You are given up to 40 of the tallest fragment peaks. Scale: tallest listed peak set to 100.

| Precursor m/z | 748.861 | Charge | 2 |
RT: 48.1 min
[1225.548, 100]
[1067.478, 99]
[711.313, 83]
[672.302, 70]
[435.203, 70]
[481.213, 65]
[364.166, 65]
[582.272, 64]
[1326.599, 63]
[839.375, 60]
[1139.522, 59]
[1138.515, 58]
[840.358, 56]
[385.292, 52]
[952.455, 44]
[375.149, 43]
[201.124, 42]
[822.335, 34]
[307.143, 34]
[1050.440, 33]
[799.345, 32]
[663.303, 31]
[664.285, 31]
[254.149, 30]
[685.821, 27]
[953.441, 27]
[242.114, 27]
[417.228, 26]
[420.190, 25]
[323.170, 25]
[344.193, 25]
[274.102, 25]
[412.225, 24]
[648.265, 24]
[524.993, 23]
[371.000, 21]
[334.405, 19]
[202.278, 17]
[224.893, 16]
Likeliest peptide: AVTSAN(+0.98)IQEFAGC(+57.02)K - favoured; or AVTSANIQ(+0.98)EFAGC(+57.02)K - outside chance
Source protein: Receptor tyrosine-protein kinase erbB-2 (ERBB2, P04626)
Location: 355-368
Precursor neutral mass: 1495.707 Da
Interpreted peaks (first sequence): int. VT at 201.124; b3-18 at 254.149; int. SAN(+0.98) at 274.102; y2 at 307.143; y3 at 364.166; int. TSAN(+0.98) at 375.149; b5-18 at 412.225; y7^2 at 420.190; y4 at 435.203; y5 at 582.272; y6 at 711.313; y7-17 at 822.335; y7 at 839.375; y8 at 952.455; y9-17 at 1050.440; y9 at 1067.478; y10 at 1138.515; y10 isotope at 1139.522; y11 at 1225.548; y12 at 1326.599

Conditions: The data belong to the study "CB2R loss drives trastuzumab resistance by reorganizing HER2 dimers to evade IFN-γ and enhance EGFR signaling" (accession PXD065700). Sampled organism(s): Homo sapiens. Sample details: strain: HEK293T; material: cells; genotype: HER2 overexpression. The digest was prepared with trypsin. Acquisition: HCD on Q Exactive.